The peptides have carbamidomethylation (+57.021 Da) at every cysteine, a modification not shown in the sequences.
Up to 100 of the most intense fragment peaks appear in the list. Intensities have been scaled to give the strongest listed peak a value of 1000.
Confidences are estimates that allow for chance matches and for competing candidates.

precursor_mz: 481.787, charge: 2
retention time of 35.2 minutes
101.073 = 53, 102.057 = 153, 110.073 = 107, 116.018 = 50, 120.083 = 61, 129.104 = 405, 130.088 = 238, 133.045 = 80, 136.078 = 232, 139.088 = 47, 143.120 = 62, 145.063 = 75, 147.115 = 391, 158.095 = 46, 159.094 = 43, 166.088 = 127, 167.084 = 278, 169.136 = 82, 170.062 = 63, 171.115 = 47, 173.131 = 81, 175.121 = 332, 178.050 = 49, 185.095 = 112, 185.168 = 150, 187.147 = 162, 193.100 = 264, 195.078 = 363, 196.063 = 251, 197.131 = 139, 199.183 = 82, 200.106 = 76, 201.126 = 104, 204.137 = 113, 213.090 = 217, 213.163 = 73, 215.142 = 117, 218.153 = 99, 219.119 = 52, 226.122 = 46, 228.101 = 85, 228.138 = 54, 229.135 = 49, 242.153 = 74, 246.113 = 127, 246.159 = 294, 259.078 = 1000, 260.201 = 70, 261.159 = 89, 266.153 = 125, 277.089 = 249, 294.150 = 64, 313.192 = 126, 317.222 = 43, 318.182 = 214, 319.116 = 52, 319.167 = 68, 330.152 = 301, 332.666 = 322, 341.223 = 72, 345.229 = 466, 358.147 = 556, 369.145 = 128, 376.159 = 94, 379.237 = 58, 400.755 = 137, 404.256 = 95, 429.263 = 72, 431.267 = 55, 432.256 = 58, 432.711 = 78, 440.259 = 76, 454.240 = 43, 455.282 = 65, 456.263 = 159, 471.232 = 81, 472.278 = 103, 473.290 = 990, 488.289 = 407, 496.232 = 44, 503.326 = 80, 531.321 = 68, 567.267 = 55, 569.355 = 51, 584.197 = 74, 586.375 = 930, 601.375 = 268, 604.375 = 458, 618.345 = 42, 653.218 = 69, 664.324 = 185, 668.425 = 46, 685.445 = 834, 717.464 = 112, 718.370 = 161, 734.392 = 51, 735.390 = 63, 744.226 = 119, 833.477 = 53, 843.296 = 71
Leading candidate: SGTITVSVAK
Conf.: probable
Mods: none; Bond coverage: 8 of 9; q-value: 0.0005; Source protein: ComEC/Rec2 family competence protein (RAK27_07530, A0AAW9JTB1); Protein positions: 314-323; Species: Carnobacterium maltaromaticum; Order taken from the database: S1-G2
Peak assignments: 147.115 -> y1 | 218.153 -> y2 | 317.222 -> y3 | 404.256 -> y4 | 503.326 -> y5 | 604.375 -> y6 | 717.464 -> y7 | 145.063 -> b2 | 246.113 -> b3 | 129.104 -> y1-18 | 130.088 -> y1-17 | 201.126 -> y2-17 | 400.755 -> y8-18^2 | 429.263 -> y9-18^2 | 228.101 -> b3-18
Likely also present: GHNCDCVIGLGGGK, 3+, precursor 481.89. Ions: 204.137 -> y2 | 261.159 -> y3 | 318.182 -> y4 | 431.267 -> y5 | 488.289 -> y6 | 584.197 -> b5 | 601.375 -> y7 | 744.226 -> b6 | 843.296 -> b7

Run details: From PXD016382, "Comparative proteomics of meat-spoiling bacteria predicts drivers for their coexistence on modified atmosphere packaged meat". Recorded for this sample: material: bacterial cells; medium: meat simulation medium; time: exponential growth phase. Enzyme used for proteolysis: trypsin. The fragmentation method was HCD, and the measurements were made on Q Exactive HF-X.